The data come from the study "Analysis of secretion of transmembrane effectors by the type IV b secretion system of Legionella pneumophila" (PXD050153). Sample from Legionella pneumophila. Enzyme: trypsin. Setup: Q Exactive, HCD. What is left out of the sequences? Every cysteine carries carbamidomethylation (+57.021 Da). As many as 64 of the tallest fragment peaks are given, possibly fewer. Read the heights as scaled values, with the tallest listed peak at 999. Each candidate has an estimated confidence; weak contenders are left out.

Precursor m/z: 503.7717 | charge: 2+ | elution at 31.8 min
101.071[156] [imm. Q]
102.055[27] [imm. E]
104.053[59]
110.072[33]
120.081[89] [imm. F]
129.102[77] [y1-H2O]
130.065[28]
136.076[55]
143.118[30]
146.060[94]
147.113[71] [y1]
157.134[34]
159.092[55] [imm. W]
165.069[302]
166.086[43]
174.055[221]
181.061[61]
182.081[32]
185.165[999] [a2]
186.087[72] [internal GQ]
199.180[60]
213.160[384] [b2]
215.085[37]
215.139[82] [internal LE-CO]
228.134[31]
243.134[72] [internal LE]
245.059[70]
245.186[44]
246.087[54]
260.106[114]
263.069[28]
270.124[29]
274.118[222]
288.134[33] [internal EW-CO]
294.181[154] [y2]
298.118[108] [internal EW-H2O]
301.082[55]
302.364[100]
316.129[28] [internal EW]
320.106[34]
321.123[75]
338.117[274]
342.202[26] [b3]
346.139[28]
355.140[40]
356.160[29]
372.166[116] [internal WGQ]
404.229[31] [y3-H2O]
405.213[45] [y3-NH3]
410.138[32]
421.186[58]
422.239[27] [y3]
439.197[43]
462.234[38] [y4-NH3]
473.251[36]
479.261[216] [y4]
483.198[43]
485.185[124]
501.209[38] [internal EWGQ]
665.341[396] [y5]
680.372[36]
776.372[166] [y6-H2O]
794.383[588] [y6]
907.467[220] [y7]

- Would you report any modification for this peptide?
  Nope.

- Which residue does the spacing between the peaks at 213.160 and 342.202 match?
  The difference is 129.042, which corresponds to glutamate (E), residue mass 129.043.

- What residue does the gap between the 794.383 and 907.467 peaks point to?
  A gap of 113.084 fits leucine or isoleucine (L/I), residue mass 113.084.

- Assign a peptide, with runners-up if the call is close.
  VLEWGQFK
Estimated probability: 0.99

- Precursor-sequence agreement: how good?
  Referenced to the computed m/z of 503.7715, the error is +0.5 ppm.

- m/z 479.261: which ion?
  The peak at m/z 479.261 belongs to y4, i.e. the last 4 residues (GQFK), charge 1+.

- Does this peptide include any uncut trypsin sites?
  Zero missed sites.

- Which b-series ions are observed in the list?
  b2 and b3.